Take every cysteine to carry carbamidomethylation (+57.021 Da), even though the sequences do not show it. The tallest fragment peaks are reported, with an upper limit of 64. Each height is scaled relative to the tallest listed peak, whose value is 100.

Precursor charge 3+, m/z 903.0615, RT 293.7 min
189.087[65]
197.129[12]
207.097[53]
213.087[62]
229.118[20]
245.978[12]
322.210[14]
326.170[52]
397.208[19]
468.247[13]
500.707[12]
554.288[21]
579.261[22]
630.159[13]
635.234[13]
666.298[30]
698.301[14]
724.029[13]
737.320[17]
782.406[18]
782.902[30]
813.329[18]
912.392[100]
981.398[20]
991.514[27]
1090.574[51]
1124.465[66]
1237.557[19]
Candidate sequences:
1. APVEADDDVPDLVENFDEASKDEST - 99%
Mods: none
Formula: C113H171N27O50
Calculated monoisotopic mass: 2706.1668 Da
Precursor mass error: -1.5 ppm
Residues whose order the peaks leave open: A1-E4, P10-D11, V13-F16, D17-E18, K21-E23, S24-T25
Ion assignments: y2 (207.097); y5 (579.261); y6 (666.298); y7 (737.320); y9 (981.398); b4 (397.208); b5 (468.247); b7 (698.301); b8 (813.329); b9 (912.392); b11 (1124.465); b12 (1237.557); y2-H2O (189.087); internal-PV (197.129); internal-PD (213.087); internal-VE (229.118); internal-PVE (326.170)

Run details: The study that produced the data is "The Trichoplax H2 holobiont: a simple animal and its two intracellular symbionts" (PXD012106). Sample species: Trichoplax sp. H2. Conditions of this sample: material: whole animals. Proteolytic enzyme: trypsin. Instrument: Q Exactive, HCD.